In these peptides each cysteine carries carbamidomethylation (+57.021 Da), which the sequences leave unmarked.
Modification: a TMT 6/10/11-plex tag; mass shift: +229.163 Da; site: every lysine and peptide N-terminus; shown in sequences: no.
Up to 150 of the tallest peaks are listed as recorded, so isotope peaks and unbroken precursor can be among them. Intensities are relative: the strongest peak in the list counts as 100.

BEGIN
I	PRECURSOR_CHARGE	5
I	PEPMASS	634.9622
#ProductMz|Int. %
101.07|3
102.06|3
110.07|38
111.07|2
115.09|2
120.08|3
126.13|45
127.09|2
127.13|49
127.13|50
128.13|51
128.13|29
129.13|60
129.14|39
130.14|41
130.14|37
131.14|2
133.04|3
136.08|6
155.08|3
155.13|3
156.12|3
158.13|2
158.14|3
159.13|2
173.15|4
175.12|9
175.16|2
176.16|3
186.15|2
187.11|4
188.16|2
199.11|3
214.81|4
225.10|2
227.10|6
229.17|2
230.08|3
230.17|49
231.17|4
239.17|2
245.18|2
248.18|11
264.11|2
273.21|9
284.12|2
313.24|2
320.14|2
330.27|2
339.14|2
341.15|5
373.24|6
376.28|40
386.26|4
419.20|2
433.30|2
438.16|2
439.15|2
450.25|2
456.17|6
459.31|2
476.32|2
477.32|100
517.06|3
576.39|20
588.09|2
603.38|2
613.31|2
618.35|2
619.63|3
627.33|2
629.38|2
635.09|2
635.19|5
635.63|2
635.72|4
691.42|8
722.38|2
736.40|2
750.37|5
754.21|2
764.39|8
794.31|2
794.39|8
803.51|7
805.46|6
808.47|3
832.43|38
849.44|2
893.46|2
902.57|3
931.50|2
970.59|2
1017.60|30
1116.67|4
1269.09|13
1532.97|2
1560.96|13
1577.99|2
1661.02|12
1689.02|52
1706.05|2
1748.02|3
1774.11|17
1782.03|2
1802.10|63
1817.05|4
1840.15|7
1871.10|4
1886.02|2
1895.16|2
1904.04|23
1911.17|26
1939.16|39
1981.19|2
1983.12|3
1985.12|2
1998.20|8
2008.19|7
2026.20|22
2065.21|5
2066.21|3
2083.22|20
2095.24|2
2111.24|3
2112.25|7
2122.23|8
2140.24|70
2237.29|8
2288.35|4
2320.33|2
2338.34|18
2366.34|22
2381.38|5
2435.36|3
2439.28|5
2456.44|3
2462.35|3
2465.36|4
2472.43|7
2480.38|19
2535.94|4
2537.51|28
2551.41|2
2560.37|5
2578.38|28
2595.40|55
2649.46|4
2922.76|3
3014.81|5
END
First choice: SKEVDVSKQLHSGGPENDVTK, firm
Mods: only the fixed ones
Cleavages seen: 17 of 20
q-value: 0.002
Order taken from the database: S1-E3, S7-K8
Ions assigned:
101.07 immonium Q
102.06 immonium E
110.07 immonium H
111.07 immonium H isotope
126.13 tag reporter
127.09 int GP-28
127.13 tag reporter
127.13 tag reporter
128.13 tag reporter
128.13 tag reporter
129.13 tag reporter
129.14 tag reporter
130.14 tag reporter
130.14 tag reporter
131.14 tag reporter
155.08 int GP
187.11 int VS
199.11 int PE-28
225.10 int HS
227.10 int PE
230.08 int ND
230.17 whole tag
231.17 whole tag isotope
239.17 y2^2+
284.12 int GPE
339.14 int HSGG
341.15 int PEN
376.28 y1
456.17 int PEND
459.31 y2-18
477.32 y2
576.39 y3
691.42 y4
803.51 b3
805.46 y5
902.57 b4
1017.60 b5
1116.67 b6
1532.97 a8
1560.96 b8
1661.02 a9
1689.02 b9
1774.11 a10
1802.10 b10
1911.17 a11
1939.16 b11
1998.20 a12
2008.19 b12-18
2026.20 b12
2065.21 b13-18
2066.21 b13-18 isotope
2083.22 b13
2112.25 a14
2122.23 b14-18
2140.24 b14
2237.29 b15
2338.34 a16
2366.34 b16
2462.35 b17-18
2480.38 b17
2578.38 b18-17
2595.40 b18

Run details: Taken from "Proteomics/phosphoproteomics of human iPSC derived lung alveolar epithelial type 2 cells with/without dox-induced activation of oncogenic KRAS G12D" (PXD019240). Sample: Homo sapiens. Conditions of this sample: strain: iPSC line with NKX2-1 GFP and SFTPC tdTomato reporters; material: iPSC-derived alveolar epithelial type 2 cells; genotype: doxycycline-inducible KRAS G12D in AAVS1; extract: whole proteome; tmt mix: doxycycline vs vehicle. The digestion used trypsin. Note that the instrument was Q Exactive HF-X. Fragments with a clear isotope pattern were recalculated as singly charged ions.